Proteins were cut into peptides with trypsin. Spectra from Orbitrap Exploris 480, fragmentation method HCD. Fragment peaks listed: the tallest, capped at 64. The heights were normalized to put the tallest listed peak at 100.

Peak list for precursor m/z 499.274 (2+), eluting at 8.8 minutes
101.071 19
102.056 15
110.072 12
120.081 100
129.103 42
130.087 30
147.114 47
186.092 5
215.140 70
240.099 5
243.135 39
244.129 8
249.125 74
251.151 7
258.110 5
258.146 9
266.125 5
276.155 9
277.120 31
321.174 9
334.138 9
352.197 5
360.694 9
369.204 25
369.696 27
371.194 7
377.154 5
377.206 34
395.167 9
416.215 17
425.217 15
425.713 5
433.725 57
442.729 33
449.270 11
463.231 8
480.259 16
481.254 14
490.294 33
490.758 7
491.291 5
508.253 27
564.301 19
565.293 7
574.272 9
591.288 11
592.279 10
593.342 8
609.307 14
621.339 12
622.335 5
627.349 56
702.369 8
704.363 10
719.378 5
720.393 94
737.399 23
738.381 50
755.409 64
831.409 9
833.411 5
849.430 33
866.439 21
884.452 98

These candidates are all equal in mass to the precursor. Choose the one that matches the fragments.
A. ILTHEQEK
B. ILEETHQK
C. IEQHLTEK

Pick C, IEQHLTEK.

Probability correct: 99%
Fragment matches: 101.071 imm(Q) | 102.056 imm(E) | 110.072 imm(H) | 129.103 y(1)-H2O+ | 130.087 y(1)-NH3+ | 147.114 y(1)+ | 215.140 a(2)+ | 240.099 int EQ-H2O | 243.135 b(2)+ | 251.151 int HL | 258.110 int EQ | 258.146 y(2)-H2O+ | 266.125 int QH | 276.155 y(2)+ | 369.204 y(6)-H2O++ | 369.696 y(6)-NH3++ | 371.194 b(3)+ | 377.206 y(3)+ | 395.167 int EQH | 433.725 y(7)-H2O++ | 442.729 y(7)++ | 480.259 a(4)+ | 490.294 y(4)+ | 490.758 p-NH3++ | 508.253 b(4)+ | 593.342 a(5)+ | 621.339 b(5)+ | 627.349 y(5)+ | 737.399 y(6)-H2O+ | 738.381 y(6)-NH3+ | 755.409 y(6)+ | 866.439 y(7)-H2O+ | 884.452 y(7)+